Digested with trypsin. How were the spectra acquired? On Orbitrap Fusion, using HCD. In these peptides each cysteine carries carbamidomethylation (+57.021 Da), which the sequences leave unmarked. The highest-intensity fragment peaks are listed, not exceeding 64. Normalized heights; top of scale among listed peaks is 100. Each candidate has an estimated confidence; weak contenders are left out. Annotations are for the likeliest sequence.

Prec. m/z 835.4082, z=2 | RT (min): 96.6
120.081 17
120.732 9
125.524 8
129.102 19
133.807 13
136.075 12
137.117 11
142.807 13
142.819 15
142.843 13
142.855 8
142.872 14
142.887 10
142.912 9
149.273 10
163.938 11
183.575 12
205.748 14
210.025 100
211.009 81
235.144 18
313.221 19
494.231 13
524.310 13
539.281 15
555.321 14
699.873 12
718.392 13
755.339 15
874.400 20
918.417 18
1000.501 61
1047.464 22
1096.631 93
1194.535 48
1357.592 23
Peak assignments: 539.281 is y5 | 918.417 is y8 +YTD | 1047.464 is y9 +E | 1194.535 is y10 +F | 1357.592 is y11 +Y | 313.221 is b3 +KAL | 129.102 is y1-18 | 120.081 is imm(F) | 136.075 is imm(Y)
Candidate peptides: {"KALYFEYTDGTFSK": "90%"}
Elemental formula: C79H112N16O24; Calculated mass: 1668.8035 Da; Intensity explained: 24%; Backbone bonds with an ion: 5 of 13; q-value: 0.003; Measured neutral mass: 1668.802 Da; Residues the ladder does not order: K1-L3, Y7-D9, G10-K14